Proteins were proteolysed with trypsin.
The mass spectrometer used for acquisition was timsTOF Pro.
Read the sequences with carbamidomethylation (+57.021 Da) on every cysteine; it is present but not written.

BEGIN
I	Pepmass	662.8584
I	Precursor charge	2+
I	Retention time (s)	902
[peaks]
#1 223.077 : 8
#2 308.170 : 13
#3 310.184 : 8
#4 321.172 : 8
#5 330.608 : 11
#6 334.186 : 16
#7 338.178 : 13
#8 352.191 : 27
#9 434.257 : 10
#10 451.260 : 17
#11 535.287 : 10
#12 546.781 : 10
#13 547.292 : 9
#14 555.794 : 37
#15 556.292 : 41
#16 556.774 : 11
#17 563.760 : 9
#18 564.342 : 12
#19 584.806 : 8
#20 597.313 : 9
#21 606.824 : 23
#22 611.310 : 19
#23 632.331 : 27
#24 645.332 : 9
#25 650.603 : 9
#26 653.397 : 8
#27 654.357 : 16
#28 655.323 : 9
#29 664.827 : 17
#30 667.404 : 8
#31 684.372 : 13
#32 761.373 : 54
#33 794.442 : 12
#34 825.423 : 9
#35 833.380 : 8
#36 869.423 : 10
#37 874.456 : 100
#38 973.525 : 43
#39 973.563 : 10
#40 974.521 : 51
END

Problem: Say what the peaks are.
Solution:
632.331,y5
761.373,y6 +E
874.456,y7 +L
973.525,y8 +V
555.794,y9(2+) +H
352.191,b3 +LTH
451.260,b4 +V
564.342,b5 +L
794.442,b7 +ET
546.781,y9-18(2+)
597.313,y10-18(2+)
334.186,b3-18
338.178,internal THV
556.292,y9(2+) iso1
974.521,y8 iso1

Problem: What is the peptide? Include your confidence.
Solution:
1. LTHVLETVEQR (99%)

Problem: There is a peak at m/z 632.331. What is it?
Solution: Peak m/z 632.331 -> y5: the last 5 residues (TVEQR), charge 1+.

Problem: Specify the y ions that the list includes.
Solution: y5, y6, y7, y8 and y9.

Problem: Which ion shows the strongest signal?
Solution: That's y7 at m/z 874.456, in other words the last 7 residues (LETVEQR), charge 1+.

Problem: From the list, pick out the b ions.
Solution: b3, b4, b5 and b7.